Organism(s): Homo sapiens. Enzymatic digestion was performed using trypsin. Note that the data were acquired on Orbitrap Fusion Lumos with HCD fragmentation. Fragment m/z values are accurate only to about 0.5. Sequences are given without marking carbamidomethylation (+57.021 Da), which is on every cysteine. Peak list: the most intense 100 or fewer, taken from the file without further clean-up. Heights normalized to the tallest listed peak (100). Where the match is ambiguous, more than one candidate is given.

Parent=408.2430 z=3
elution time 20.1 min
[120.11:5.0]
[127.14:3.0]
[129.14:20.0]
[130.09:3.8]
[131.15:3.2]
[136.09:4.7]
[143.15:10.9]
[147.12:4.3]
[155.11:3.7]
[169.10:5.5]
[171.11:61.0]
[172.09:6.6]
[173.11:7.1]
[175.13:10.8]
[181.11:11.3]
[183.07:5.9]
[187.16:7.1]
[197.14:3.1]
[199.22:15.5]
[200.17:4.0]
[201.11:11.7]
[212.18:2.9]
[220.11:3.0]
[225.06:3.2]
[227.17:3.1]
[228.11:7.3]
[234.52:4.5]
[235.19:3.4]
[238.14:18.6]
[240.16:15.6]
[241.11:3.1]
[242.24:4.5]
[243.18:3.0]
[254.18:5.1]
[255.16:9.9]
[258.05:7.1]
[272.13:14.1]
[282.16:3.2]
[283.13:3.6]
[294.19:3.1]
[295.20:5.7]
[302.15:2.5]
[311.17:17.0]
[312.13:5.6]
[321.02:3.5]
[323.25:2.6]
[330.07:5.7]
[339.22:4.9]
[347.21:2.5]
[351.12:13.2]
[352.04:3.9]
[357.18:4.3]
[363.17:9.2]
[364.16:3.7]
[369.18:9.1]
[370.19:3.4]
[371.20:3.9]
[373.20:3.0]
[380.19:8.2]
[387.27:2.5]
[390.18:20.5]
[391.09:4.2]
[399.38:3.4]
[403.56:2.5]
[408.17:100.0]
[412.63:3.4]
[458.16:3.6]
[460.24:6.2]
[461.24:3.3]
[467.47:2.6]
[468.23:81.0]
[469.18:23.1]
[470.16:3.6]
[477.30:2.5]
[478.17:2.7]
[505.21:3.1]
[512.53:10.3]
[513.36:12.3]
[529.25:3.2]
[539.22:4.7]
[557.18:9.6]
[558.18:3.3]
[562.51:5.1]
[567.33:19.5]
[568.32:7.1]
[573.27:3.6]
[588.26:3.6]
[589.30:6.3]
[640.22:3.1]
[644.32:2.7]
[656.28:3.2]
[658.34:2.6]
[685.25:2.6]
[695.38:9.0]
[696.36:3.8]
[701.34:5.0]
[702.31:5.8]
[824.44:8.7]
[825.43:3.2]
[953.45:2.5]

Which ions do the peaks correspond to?
y1 = 175.13, y2 = 272.13, y3 = 371.20, y4 = 468.23, y5 = 567.33, y6 = 695.38, y7 = 824.44, y8 = 953.45, b2 = 199.22, b6 = 656.28, b2-H2O = 181.11, a2 = 171.11, b7-H2O++ or y10-H2O+++ = 369.18, y4 isotope = 469.18, y5 isotope = 568.32, y6 isotope = 696.36, y7 isotope = 825.43

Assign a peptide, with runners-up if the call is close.
VVAEEKVPVPR
Conf.: 99%

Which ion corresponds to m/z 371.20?
For m/z 371.20, the assignment is y3: the last 3 residues (VPR), charge 1+.

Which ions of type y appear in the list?
y1, y2, y3, y4, y5, y6, y7 and y8.

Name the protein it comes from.
Titin (TTN, Q8WZ42), residues 10804 to 10814.